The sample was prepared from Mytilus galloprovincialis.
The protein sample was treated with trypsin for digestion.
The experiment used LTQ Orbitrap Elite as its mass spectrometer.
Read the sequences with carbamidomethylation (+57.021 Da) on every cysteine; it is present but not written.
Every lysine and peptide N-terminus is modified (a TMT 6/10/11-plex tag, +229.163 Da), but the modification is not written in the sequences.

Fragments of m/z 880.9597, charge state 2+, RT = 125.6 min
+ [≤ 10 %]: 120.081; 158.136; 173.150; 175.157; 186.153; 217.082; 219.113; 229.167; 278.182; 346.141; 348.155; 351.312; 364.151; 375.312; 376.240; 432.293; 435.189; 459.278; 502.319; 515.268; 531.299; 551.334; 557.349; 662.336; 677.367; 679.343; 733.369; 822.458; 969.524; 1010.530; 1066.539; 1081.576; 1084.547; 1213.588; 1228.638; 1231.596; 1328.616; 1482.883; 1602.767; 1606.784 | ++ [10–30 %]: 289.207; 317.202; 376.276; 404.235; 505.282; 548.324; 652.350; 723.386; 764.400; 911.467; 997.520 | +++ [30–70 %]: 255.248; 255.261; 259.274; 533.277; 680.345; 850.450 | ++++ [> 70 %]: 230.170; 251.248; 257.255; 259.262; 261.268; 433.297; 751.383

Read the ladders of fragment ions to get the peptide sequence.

Taking the precursor at m/z 880.9597 with its charge of 2+, we get a neutral mass of 1759.905 Da.

y ladder, read from the C-terminal end, beginning with water plus a proton (19.018):
y1 376.276: +357.258 = K(+229.16)
y2 433.297: +57.021 = G
y3 548.324: +115.027 = D
y4 677.367: +129.043 = E
y5 764.400: +87.033 = S
y6 911.467: +147.067 = F
y7 1010.530: +99.063 = V
y8 1081.576: +71.046 = A
y9 1228.638: +147.062 = F
From the final y ion to the full peptide (MH+): 532.27 = a gap, not read here

Beginning at a proton (1.007), read the b ions from the N-terminus:
b1 317.202: +316.195 = S with the terminal +229.16
b2 404.235: +87.033 = S
b3 533.277: +129.042 = E
b4 680.345: +147.068 = F
b5 751.383: +71.038 = A
b6 850.450: +99.067 = V
b7 997.520: +147.070 = F
b8 1084.547: +87.027 = S
b9 1213.588: +129.041 = E
b10 1328.616: +115.028 = D
MH+ less water exceeds the last b ion by 414.29, corresponding to a gap, perhaps G + K(+229.16)

Spectrum assigned to SSEFAVFSEDGK (calc. 1759.903 Da).

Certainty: almost certain, 99%
Matched peaks: 120.081 [imm(F)]; 217.082 [internal SE]; 219.113 [internal FA]; 230.170 [whole tag]; 289.207 [a1]; 317.202 [b1]; 346.141 [internal SEF-H2O]; 348.155 [internal EFA]; 364.151 [internal SEF]; 376.240 [a2]; 376.276 [y1]; 404.235 [b2]; 433.297 [y2]; 435.189 [internal SEFA]; 505.282 [a3]; 515.268 [b3-H2O]; 531.299 [y3-NH3]; 533.277 [b3]; 548.324 [y3]; 652.350 [a4]; 662.336 [b4-H2O]; 677.367 [y4]; 679.343 [y10++]; 680.345 [b4]; 723.386 [a5]; 733.369 [b5-H2O]; 751.383 [b5]; 764.400 [y5]; 822.458 [a6]; 850.450 [b6]; 911.467 [y6]; 969.524 [a7]; 997.520 [b7]; 1010.530 [y7]; 1066.539 [b8-H2O]; 1081.576 [y8]; 1084.547 [b8]; 1213.588 [b9]; 1228.638 [y9]; 1328.616 [b10]